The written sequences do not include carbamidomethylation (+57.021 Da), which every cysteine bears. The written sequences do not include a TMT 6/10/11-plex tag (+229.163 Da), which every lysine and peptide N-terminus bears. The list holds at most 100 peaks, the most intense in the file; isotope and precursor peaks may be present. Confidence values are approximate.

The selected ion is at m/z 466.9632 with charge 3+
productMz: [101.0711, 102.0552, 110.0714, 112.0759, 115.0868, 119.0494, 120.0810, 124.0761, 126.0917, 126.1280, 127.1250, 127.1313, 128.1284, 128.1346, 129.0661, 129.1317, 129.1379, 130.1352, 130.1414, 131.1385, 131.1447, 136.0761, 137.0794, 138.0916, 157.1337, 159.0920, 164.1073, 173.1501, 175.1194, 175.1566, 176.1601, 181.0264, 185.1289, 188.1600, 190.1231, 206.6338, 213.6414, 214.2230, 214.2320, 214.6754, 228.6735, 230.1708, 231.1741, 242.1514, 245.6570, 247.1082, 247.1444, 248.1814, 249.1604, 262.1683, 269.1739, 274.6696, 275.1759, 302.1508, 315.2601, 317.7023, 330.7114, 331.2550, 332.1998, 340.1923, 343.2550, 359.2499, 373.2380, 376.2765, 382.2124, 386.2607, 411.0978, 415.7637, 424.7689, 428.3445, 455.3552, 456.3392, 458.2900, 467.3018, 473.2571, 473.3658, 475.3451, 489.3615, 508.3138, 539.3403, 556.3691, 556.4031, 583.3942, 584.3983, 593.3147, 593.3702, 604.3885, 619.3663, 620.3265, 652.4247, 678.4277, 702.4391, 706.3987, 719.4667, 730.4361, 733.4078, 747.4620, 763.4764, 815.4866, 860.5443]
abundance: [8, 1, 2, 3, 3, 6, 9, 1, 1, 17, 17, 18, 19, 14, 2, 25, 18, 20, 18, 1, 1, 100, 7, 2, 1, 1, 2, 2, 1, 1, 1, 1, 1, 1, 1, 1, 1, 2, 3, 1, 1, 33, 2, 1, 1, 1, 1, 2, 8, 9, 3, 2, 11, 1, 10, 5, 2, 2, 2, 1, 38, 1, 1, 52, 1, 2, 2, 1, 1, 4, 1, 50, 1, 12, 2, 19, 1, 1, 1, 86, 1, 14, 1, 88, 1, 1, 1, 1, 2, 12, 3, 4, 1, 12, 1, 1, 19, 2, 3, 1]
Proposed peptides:
1) LLQYLYK | 99%
PTMs: only the fixed ones
Elemental formula: C63[13C]8H113N11[15N]2O15
Intensity explained: 81%
Source protein: Heat shock 70 kDa protein 13 (HSPA13, P48723)
Residues: 263-269
Observed mass: 1397.868 Da
Stretches of unproven order: none
Matched peaks:
m/z 101.0711: imm Q
m/z 126.1280: tag reporter
m/z 127.1250: tag reporter
m/z 127.1313: tag reporter
m/z 128.1284: tag reporter
m/z 128.1346: tag reporter
m/z 129.1317: tag reporter
m/z 129.1379: tag reporter
m/z 130.1352: tag reporter
m/z 130.1414: tag reporter
m/z 131.1385: tag reporter
m/z 131.1447: tag reporter
m/z 136.0761: imm Y
m/z 137.0794: imm Y iso1
m/z 230.1708: intact tag
m/z 231.1741: intact tag iso1
m/z 242.1514: internal-LQ
m/z 315.2601: a_1
m/z 343.2550: b_1
m/z 359.2499: y_1-NH3
m/z 376.2765: y_1
m/z 428.3445: a_2
m/z 456.3392: b_2
m/z 539.3403: y_2
m/z 556.4031: a_3
m/z 584.3983: b_3
m/z 652.4247: y_3
m/z 719.4667: a_4
m/z 730.4361: b_4-NH3
m/z 747.4620: b_4
m/z 815.4866: y_4
m/z 860.5443: b_5

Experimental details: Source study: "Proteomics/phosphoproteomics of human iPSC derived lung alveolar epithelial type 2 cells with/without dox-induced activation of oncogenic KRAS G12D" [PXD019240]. The origin of the sample is Homo sapiens. Sample conditions: strain: iPSC line with NKX2-1 GFP and SFTPC tdTomato reporters; material: iPSC-derived alveolar epithelial type 2 cells; genotype: doxycycline-inducible KRAS G12D in AAVS1; extract: whole proteome; tmt mix: doxycycline vs vehicle. enzyme=trypsin. Instrument of acquisition: Q Exactive HF-X. The software merged each recognised isotope cluster into one peak at charge 1.